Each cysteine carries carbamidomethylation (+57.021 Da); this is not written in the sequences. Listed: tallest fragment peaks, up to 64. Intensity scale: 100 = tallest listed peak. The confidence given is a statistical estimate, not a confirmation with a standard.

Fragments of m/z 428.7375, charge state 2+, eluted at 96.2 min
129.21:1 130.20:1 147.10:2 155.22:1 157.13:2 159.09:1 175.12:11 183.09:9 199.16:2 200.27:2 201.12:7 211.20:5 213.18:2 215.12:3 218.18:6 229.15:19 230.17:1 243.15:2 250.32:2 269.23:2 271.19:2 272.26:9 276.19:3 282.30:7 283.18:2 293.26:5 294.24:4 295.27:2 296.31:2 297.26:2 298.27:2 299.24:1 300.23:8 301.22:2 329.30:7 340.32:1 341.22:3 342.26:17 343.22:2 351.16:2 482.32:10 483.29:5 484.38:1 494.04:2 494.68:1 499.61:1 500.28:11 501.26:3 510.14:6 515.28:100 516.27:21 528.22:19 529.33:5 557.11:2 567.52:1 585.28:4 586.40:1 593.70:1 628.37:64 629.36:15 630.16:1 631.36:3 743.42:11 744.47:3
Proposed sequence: LDIWGPR
ID confidence: good, 95%
Could also be: none found
Elemental formula: C40H61N11O10
Explained intensity: 72%
Labelled peaks: {"y1": 175.12, "a2": 201.12, "b2-H2O": 211.20, "b2": 229.15, "y2": 272.26, "y3": 329.30, "b3": 342.26, "a4": 500.28, "y4": 515.28, "y4 iso1": 516.27, "b4": 528.22, "b4 iso1": 529.33, "b5": 585.28, "b5 iso1": 586.40, "y5": 628.37, "y5 iso1": 629.36, "y6": 743.42, "y6 iso1": 744.47}

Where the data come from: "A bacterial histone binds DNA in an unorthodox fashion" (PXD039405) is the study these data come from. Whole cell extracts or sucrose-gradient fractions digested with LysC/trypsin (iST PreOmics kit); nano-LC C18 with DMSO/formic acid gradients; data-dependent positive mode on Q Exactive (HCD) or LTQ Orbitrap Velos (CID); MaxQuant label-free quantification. Sample conditions: organism: Bdellovibrio bacteriovorus; material: cells; extract: sucrose gradient top fraction (soluble cytosolic proteins); method: LTQ Orbitrap Velos, CID, 120 min stepped gradient. The sample was digested using trypsin. Fragmentation was carried out by CID. Fragment m/z values are accurate only to about 0.5.